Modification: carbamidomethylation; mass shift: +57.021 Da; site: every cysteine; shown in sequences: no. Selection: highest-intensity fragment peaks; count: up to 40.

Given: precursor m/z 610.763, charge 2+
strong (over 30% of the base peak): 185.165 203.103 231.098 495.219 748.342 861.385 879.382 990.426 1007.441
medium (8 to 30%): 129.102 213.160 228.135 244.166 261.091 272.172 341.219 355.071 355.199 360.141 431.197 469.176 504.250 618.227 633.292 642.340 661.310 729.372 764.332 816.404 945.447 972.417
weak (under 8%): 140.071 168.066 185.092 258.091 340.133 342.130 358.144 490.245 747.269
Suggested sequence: TEEPMEMEPK (prob. 99%)
PTMs: none | Monoisotopic mass: 1219.5101 Da | Share of listed intensity explained: 54% | Observed mass: 1219.511 Da | Order not shown by the fragments: T1-E2, M7-E8, P9-K10
Marked peaks: 244.166: y(2), 504.250: y(4), 633.292: y(5), 764.332: y(6), 861.385: y(7), 431.197: y(7) 2+, 990.426: y(8), 231.098: b(2), 360.141: b(3), 129.102: y(1)-H2O, 355.199: y(3)-H2O, 972.417: y(8)-H2O, 342.130: b(3)-H2O, 203.103: a(2), 261.091: internal-ME, 340.133: internal-EPM-H2O, 358.144: internal-EPM, 618.227: internal-PMEME
Looks chimeric with: IVQMSGNSMPR/2 at m/z 610.30, with 213.160: b(2), 272.172: y(2), 341.219: b(3), 490.245: y(4), 661.310: y(6), 748.342: y(7), 879.382: y(8), 1007.441: y(9)

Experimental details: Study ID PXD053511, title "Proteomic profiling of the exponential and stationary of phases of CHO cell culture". Sample origin: Cricetulus griseus. Protein cleavage by trypsin. Note that the data were acquired on Orbitrap Eclipse with HCD fragmentation.